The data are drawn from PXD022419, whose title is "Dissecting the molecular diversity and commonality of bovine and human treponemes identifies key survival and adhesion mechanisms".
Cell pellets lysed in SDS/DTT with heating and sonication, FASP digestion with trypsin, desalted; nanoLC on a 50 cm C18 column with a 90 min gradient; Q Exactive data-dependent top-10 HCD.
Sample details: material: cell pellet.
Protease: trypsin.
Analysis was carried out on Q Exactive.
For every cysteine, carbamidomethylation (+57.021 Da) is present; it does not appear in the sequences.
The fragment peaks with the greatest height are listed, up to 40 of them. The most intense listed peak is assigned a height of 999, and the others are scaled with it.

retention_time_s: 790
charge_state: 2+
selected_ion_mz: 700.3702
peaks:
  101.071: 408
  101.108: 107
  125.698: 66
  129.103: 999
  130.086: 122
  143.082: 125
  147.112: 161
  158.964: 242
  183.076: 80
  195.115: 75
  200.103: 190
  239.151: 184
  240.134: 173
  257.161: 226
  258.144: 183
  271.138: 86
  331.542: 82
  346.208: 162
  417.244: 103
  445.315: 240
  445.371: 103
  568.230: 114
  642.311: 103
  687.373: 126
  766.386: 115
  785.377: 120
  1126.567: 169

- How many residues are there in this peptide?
  Residues: 13.

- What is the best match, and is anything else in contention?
  KQQEQAAQAAAQK
P(correct): 99%

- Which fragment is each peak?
  m/z 147.112: y1
m/z 346.208: y3
m/z 417.244: y4
m/z 687.373: y7
m/z 257.161: b2
m/z 642.311: b5
m/z 129.103: y1-H2O
m/z 130.086: y1-NH3
m/z 258.144: y2-NH3
m/z 239.151: b2-H2O
m/z 240.134: b2-NH3
m/z 766.386: b7-H2O
m/z 101.108: a1
m/z 271.138: QAA internal
m/z 101.071: Q immonium

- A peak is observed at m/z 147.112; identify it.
  The peak at m/z 147.112 belongs to y1, i.e. the last residue (K), charge 1+.